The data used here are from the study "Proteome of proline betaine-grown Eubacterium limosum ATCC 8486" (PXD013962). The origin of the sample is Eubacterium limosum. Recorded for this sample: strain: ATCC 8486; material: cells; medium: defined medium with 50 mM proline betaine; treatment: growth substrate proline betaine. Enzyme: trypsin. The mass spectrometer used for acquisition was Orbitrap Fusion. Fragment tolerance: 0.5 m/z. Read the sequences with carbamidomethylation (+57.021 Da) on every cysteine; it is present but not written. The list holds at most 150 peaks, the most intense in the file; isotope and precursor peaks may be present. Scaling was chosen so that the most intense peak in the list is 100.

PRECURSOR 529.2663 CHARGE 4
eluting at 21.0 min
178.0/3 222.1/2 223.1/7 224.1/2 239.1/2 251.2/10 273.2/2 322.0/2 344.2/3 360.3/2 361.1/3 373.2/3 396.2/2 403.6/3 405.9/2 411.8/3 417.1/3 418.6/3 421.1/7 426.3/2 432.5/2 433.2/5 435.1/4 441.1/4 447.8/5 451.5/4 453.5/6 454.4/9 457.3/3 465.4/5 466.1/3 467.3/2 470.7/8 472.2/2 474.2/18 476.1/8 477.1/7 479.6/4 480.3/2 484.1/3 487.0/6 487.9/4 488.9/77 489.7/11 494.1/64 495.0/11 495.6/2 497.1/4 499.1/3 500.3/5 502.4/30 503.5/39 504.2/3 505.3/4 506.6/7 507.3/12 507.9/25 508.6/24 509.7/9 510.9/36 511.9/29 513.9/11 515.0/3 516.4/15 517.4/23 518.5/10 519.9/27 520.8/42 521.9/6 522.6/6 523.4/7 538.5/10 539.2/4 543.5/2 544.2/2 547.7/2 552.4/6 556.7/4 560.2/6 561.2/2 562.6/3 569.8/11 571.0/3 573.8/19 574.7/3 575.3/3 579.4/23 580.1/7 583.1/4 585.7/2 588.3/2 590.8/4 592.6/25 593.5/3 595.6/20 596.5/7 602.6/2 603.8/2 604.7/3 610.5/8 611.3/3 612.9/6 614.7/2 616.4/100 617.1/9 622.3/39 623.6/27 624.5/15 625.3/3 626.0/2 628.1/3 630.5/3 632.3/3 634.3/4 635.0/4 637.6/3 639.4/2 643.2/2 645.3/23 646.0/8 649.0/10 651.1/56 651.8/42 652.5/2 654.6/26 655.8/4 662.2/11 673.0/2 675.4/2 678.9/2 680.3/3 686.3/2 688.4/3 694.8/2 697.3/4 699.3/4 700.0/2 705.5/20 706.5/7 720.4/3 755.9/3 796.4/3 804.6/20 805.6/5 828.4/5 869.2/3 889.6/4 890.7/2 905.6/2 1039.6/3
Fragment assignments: 251.2 b_2, 360.3 y_3, 470.7 y_13^3, 488.9 y_9^2, 507.3 b_4, 538.5 y_10^2, 569.8 b_10^2, 579.4 y_16^3, 595.6 y_11^2, 622.3 y_17^3, 623.6 y_12^2, 651.1 y_18^3, 662.2 b_12^2, 705.5 y_13^2 or b_6, 804.6 y_15^2, 1039.6 b_9
Plausible peptides:
#1 YSQKPTYGNVANSMNVRGK (confidence 99%)
Chemical formula: C90H144N28O29S
Theoretical neutral mass: 2113.0375 Da
Precursor error: -0.7 ppm
Cleavages seen: 11 of 18
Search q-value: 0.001
Residues whose order the peaks leave open: P5-T6, A11-N12, S13-V16, R17-K19